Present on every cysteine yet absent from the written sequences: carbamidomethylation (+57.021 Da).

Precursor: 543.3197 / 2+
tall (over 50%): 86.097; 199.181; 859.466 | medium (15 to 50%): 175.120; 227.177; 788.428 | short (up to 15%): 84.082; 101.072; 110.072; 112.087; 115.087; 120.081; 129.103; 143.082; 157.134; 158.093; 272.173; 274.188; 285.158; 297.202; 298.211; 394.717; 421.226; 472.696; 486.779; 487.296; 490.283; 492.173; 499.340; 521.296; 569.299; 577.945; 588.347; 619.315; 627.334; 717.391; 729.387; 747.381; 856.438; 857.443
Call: IIAAETSKPR (confidence 0.99)
Precursor mass error: +0.7 ppm
From protein: N-succinylglutamate 5-semialdehyde dehydrogenase (astD, A0A7H8UHS3)
Location: 82-91
Organism: Enterobacter cloacae
Observed mass: 1084.625 Da
Order taken from the database: S7-K8
Annotation: 175.120 y1; 272.173 y2; 487.296 y4; 588.347 y5; 717.391 y6; 788.428 y7; 394.717 y7 2+; 859.466 y8; 486.779 y9 2+; 227.177 b2; 298.211 b3; 158.093 y1-NH3; 421.226 y8-H2O 2+; 199.181 a2; 115.087 int(AA-CO); 143.082 int(AA); 84.082 imm K-NH3; 86.097 imm L/I; 112.087 imm R-NH3

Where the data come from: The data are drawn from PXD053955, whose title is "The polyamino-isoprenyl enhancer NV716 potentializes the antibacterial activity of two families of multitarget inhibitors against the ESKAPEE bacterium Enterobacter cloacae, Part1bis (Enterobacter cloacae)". The biological source of the sample is Enterobacter cloacae. The sample: strain: ATCC 23355; material: cell lysate; extract: streptavidin enrichment of click-labelled proteins. Protein digestion was performed with trypsin. MS used: Q Exactive Plus. The software merged each recognised isotope cluster into one peak at charge 1.